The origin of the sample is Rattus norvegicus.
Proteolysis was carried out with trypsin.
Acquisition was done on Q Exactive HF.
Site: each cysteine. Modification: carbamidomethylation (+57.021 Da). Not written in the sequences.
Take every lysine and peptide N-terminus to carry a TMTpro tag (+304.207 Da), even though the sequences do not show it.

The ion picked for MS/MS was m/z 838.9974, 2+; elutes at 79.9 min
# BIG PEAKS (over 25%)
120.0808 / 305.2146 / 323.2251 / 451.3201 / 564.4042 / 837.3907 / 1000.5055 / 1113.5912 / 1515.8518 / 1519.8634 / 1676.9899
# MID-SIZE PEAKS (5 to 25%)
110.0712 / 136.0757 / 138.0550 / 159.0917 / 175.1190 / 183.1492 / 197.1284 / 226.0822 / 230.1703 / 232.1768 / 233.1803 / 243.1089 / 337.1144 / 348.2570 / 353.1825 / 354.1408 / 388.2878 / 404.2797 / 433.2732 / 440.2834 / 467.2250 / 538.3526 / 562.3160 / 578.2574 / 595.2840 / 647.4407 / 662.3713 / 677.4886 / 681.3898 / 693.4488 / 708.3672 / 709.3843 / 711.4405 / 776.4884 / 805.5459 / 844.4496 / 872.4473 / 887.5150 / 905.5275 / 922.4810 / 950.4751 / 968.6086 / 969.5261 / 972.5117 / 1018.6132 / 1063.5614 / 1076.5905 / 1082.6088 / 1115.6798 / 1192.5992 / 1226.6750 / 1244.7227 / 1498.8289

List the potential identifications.
- QEFYQLLK	0.99

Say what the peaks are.
ion	m/z
F immonium	120.0808
Y immonium	136.0757
intact tag	305.2146
b1	433.2732
y1	451.3201
b2	562.3160
y2	564.4042
y3	677.4886
a3	681.3898
b3	709.3843
y4	805.5459
a4	844.4496
b4	872.4473
y5	968.6086
a5	972.5117
b5	1000.5055
b6	1113.5912
y6	1115.6798
b7	1226.6750
y7	1244.7227
precursor	1676.9899